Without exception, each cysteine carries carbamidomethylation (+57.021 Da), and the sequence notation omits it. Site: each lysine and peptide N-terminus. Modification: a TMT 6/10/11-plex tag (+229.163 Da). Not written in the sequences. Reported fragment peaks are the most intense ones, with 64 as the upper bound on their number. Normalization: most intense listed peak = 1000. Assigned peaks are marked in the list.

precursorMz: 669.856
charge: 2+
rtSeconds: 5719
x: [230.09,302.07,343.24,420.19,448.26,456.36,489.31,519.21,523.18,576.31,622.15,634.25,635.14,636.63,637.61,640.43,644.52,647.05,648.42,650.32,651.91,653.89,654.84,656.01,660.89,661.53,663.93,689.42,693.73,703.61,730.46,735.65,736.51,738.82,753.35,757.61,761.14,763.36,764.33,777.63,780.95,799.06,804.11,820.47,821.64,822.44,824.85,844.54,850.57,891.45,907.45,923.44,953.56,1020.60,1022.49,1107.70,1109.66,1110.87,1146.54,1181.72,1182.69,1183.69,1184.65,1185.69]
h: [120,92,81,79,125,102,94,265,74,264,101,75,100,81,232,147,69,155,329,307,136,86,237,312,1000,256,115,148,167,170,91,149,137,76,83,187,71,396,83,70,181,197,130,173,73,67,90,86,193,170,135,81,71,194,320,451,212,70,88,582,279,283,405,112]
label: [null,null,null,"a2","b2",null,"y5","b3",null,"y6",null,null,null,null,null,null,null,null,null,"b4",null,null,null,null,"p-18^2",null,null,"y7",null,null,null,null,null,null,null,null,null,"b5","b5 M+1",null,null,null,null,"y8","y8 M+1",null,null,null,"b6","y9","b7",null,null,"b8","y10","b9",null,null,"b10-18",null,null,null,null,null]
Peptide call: SMAMISGLSGR
Confidence: high
Molecular formula: C52[13C]4H100N15[15N]O17S2; Calculated monoisotopic mass: 1337.6998 Da; From protein: Myosin light chain kinase, smooth muscle (MYLK, Q15746); Position in protein: 1760-1770; Organism: Homo sapiens; Precursor neutral mass: 1337.697 Da; Peptide ends: one end was not made by the enzyme

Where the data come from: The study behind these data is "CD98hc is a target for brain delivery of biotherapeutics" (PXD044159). The biological material was derived from Homo sapiens. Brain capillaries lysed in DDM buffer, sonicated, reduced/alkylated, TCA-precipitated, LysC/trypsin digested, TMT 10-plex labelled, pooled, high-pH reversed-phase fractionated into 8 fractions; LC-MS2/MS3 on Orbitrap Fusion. Cleaved with trypsin. Fragment spectra were generated by CID and measured on Orbitrap Fusion. Low-resolution MS/MS; allow 0.5 m/z on fragment masses.